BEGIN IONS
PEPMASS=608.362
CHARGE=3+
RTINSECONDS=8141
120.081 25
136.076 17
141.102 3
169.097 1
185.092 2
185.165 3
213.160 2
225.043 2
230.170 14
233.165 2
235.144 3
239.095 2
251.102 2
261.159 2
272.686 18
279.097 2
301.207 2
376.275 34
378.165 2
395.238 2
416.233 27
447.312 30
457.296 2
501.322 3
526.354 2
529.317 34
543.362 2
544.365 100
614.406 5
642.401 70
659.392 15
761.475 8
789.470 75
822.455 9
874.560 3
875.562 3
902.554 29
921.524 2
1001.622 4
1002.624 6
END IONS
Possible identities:
* (+229.16)-ADIIFLVYDPAK(+229.16) - 99%
Mods: a TMT 6/10/11-plex tag on the N-terminus and a TMT 6/10/11-plex tag on K12; Cleavages seen: 11 of 11; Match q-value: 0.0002; Precursor neutral mass: 1822.064 Da; Order taken from the database: none
Assigned peaks: 376.275 (y1), 447.312 (y2), 544.365 (y3), 272.686 (y3 2+), 659.392 (y4), 822.455 (y5), 921.524 (y6), 301.207 (b1), 416.233 (b2), 529.317 (b3), 642.401 (b4), 789.470 (b5), 902.554 (b6), 1001.622 (b7), 526.354 (y3-H2O), 501.322 (a3), 614.406 (a4), 761.475 (a5), 874.560 (a6), 141.102 (PA-CO internal), 169.097 (PA internal), 185.165 (LV-CO internal), 213.160 (LV internal), 233.165 (IF-CO internal), 251.102 (YD-CO internal), 261.159 (IF internal), 279.097 (YD internal), 378.165 (VYD internal), 120.081 (imm(F)), 136.076 (imm(Y)), 230.170 (whole tag), 875.562 (a6 13C)

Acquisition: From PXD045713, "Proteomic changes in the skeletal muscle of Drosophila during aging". This sample is of Drosophila melanogaster origin. Recorded for this sample: run type: fraction series; strain: w1118; material: thorax (skeletal muscle), male; mixed conditions: age 1 week and 8 weeks; fraction: 8. The enzyme used for digestion was trypsin. Instrument: Orbitrap Fusion, HCD.